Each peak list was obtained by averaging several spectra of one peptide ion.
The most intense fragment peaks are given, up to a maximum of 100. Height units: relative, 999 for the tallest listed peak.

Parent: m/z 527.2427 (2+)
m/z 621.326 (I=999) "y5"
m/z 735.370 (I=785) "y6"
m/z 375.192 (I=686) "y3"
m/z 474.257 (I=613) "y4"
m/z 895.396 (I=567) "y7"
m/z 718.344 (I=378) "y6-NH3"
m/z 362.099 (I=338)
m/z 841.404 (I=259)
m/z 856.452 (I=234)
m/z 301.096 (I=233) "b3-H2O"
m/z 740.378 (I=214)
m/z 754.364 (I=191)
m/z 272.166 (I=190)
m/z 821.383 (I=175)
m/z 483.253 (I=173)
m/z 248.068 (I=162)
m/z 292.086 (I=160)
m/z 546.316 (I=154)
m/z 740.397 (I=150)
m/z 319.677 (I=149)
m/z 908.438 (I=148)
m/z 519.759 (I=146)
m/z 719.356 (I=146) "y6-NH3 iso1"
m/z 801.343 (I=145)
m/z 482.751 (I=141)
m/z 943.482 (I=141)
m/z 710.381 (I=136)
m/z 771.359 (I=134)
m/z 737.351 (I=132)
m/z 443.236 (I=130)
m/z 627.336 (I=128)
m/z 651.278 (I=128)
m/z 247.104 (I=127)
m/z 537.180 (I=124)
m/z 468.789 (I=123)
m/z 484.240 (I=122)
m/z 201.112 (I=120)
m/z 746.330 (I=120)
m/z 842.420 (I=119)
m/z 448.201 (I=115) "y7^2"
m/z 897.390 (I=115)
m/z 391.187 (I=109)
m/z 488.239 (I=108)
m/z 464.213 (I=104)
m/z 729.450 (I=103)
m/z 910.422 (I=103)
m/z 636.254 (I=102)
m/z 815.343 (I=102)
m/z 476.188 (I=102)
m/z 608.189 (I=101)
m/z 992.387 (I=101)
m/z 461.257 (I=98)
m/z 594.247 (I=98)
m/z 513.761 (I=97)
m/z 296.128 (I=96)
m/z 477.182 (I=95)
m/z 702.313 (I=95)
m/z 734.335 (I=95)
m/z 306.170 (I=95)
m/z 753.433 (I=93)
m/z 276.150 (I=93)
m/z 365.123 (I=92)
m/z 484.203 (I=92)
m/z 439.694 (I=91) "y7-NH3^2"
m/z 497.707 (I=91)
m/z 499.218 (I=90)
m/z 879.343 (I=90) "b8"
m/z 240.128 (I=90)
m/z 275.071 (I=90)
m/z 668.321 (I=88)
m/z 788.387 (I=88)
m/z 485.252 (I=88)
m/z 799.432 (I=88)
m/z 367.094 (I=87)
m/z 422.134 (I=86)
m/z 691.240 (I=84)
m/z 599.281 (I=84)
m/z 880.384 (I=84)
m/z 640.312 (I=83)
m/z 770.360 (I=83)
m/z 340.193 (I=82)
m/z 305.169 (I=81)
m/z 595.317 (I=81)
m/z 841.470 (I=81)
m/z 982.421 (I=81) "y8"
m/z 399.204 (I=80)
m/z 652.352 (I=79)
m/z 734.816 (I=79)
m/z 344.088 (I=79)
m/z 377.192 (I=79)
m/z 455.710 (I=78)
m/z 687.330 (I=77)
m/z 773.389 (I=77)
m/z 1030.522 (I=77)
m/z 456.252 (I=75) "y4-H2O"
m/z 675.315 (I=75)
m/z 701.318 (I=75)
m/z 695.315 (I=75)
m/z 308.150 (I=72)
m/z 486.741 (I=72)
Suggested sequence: ASC(cam)NFVEAR, probability 99%
Modifications: carbamidomethylation on C3; Share of listed intensity explained: 33%; Residues whose order the peaks leave open: E7-A8

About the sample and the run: Sample organism: Zea mays. The data were collected using CID fragmentation.